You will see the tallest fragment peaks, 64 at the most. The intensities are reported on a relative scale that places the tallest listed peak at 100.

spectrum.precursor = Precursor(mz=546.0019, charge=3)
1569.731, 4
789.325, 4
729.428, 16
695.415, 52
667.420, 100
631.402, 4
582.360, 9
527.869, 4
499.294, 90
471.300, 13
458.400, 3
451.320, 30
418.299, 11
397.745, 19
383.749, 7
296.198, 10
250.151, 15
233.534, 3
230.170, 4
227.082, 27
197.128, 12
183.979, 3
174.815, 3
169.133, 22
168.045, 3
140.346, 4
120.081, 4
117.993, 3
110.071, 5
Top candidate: [TMTpro]-GHPVVLFMK[TMTpro]
P(correct): 99%
Lower-ranked matches: none
Modified residues: a TMTpro tag on the N-terminus and a TMTpro tag on K9
Formula: C65[13C]14H128N14[15N]4O16S
Monoisotopic mass: 1634.9827 Da
Explained intensity: 79%
Bonds covered: 6 of 8
Measured neutral mass: 1634.984 Da
Order not fixed by the main ion series: G1-H2, P3-V4
Peak labels: {"y1": 451.32, "y2": 582.36, "y3": 729.43, "b2": 499.29, "b2++": 250.15, "b4": 695.42, "b5++": 397.75, "a4": 667.42, "int. PV-CO": 169.13, "int. PV": 197.13, "int. PVV": 296.20, "H immonium": 110.07, "F immonium": 120.08}

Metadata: Digestion enzyme: trypsin. The experiment used Orbitrap Exploris 480 as its mass spectrometer. Fragment m/z values are singly charged equivalents where a charge could be assigned, and as recorded otherwise.